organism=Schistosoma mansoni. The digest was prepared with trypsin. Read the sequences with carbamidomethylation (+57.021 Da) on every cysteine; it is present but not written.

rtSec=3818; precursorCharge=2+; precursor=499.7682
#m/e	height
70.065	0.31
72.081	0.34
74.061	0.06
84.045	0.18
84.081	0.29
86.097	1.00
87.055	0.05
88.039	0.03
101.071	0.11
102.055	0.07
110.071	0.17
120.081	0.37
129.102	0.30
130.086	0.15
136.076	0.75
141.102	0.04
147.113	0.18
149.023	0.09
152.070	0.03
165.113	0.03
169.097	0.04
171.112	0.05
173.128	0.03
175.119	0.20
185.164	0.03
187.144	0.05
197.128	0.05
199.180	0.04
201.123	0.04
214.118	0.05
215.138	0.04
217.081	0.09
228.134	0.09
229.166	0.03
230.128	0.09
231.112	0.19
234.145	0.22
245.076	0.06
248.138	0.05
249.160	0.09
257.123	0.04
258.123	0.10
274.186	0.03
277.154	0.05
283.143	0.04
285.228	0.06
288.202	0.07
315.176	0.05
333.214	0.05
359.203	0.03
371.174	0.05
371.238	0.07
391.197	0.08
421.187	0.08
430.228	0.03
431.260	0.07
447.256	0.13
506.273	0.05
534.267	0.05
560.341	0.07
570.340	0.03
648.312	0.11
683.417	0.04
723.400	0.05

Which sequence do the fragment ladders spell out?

Precursor m/z = 499.7682, charge = 2+, neutral mass = 997.522 Da.

y fragments, read from the C-terminus, starting with one water and one proton (19.018):
y1 147.113: +128.095 = K
y2 234.145: +87.032 = S
y3 333.214: +99.069 = V
y4 447.256: +114.042 = N
y5 560.341: +113.085 = L/I
y6 723.400: +163.059 = Y
The last y ion falls 275.13 short of MH+, which corresponds to perhaps F + Q, or K + M(+15.99) (order unknown)

What the steps support is [gap 275.13]YLNVSK; they leave the rest open. Leu and Ile weigh the same, so both are written L.

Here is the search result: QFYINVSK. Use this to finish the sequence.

QF accounts for the 275.13 gap (calc. 275.127).
The whole peptide comes to 997.523 Da, against 997.522 measured.

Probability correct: 99%
Annotated peaks: 147.113 y1, 234.145 y2, 333.214 y3, 447.256 y4, 560.341 y5, 723.400 y6, 129.102 y1-H2O, 130.086 y1-NH3, 430.228 y4-NH3, 258.123 b2-H2O, 421.187 b3-H2O, 534.267 b4-H2O, 648.312 b5-H2O, 101.071 a1, 248.138 a2, 214.118 int NV, 228.134 int IN, 249.160 int YI-CO, 277.154 int YI, 391.197 int YIN, 72.081 V immonium, 84.045 Q-NH3 immonium, 84.081 K-NH3 immonium, 86.097 L/I immonium, 87.055 N immonium, 120.081 F immonium, 136.076 Y immonium